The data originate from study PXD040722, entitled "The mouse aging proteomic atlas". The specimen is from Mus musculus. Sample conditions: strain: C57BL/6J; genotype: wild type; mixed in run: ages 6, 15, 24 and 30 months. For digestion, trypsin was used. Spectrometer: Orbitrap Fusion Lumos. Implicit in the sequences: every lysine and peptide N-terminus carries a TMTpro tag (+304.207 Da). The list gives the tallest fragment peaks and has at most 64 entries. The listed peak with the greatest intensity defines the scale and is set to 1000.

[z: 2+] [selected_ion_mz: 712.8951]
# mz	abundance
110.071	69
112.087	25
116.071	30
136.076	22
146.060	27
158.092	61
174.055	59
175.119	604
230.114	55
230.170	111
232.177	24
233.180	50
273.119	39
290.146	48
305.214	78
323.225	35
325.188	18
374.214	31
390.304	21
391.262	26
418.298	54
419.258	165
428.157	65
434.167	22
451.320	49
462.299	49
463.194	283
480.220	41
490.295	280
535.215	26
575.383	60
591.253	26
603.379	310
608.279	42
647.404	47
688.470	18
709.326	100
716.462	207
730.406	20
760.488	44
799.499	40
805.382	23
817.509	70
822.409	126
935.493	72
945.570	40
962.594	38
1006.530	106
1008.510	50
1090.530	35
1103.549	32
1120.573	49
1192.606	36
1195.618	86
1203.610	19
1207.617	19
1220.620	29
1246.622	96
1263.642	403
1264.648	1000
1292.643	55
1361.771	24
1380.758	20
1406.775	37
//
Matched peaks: 112.087 imm R-NH3 | 158.092 y1-NH3 | 175.119 y1 | 230.114 int TQ | 273.119 y2-NH3 | 290.146 y2 | 305.214 intact tag | 391.262 a1 | 419.258 b1 | 434.167 int QW[+3.9949]D | 462.299 a2 | 463.194 y3-NH3 | 480.220 y3 | 490.295 b2 | 535.215 int TQW[+3.9949]D | 575.383 a3 | 591.253 y4-NH3 | 603.379 b3 | 608.279 y4 | 688.470 a4 | 709.326 y5 | 716.462 b4 | 799.499 b5-H2O | 805.382 y6-NH3 | 817.509 b5 | 822.409 y6 | 935.493 y7 | 945.570 b6 | 1006.530 y8
Best match: NAILTQW[+3.9949]DR
Probability correct: 0.90
Calculated monoisotopic mass: 1423.7744 Da
Precursor error: +0.9 ppm
Share of listed intensity explained: 52%
Neutral mass: 1423.776 Da
Stretches of unproven order: none